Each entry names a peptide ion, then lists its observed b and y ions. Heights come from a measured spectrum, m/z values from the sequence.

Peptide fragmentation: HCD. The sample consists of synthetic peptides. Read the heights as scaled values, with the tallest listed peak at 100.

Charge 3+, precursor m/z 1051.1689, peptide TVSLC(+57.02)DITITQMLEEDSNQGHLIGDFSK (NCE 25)
201.12 56 = b2
288.16 26 = b3
381.21 11 = y3
401.24 4 = b4
553.26 22 = y5
561.27 11 = b5
651.83 4 = y12²⁺
666.35 7 = y6
676.30 11 = b6
789.38 7 = b7
838.38 11 = y15²⁺
894.92 7 = y16²⁺
960.44 15 = y17²⁺
973.51 7 = y9
1024.47 19 = y18²⁺
1075.00 78 = y19²⁺
1131.54 33 = y20²⁺
1182.06 100 = y21²⁺
1238.60 30 = y22²⁺
1296.12 41 = y23²⁺
1302.64 7 = y12
1376.13 70 = y24²⁺
1432.68 15 = y25²⁺
1476.19 59 = y26²⁺

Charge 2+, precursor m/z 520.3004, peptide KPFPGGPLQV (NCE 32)
118.09 11 = y1
226.15 12 = b2
246.14 10 = y2
292.66 4 = b6²⁺
341.19 24 = b7²⁺
373.22 22 = b3
397.73 12 = b8²⁺
456.28 1 = y4
461.76 7 = b9²⁺
470.28 2 = b4
527.30 3 = b5
584.32 100 = b6
667.38 10 = y7
681.37 5 = b7
794.46 75 = b8
814.45 3 = y8
922.51 20 = b9

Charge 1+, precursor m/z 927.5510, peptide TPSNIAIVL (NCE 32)
199.11 17 = b2
231.17 4 = y2
286.14 7 = b3
400.18 93 = b4
513.27 73 = b5
584.30 100 = b6
697.39 33 = b7
796.46 9 = b8

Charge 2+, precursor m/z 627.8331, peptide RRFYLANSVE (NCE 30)
148.06 26 = y1
247.13 25 = y2
313.21 9 = b2
334.16 5 = y3
368.72 5 = b5²⁺
404.23 10 = b6²⁺
448.20 3 = y4
460.28 4 = b3
461.26 31 = b7²⁺
504.77 100 = b8²⁺
554.31 82 = b9²⁺
623.34 2 = b4
736.43 3 = b5
807.46 2 = b6
921.51 4 = b7
1008.54 3 = b8
1098.56 2 = y9

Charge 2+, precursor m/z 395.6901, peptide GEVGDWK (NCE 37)
147.11 38 = y1
187.07 52 = b2
333.19 100 = y2
448.22 9 = y3
505.24 38 = y4
604.31 18 = y5

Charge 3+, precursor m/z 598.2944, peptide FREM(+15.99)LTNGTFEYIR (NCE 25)
175.12 13 = y1
288.20 8 = y2
290.63 6 = b4²⁺
304.18 2 = b2
347.17 5 = b5²⁺
364.19 25 = y5²⁺
397.70 36 = b6²⁺
414.72 5 = y6²⁺
433.22 2 = b3
443.23 1 = y7²⁺
451.27 45 = y3
454.72 8 = b7²⁺
483.23 21 = b8²⁺
500.25 2 = y8²⁺
533.75 13 = b9²⁺
550.77 1 = y9²⁺
580.25 17 = b4
580.31 68 = y4
693.34 28 = b5
727.38 100 = y5
794.39 20 = b6
828.43 16 = y6
885.45 29 = y7
908.43 10 = b7
965.45 11 = b8
999.49 31 = y8
1066.50 13 = b9
1100.54 3 = y9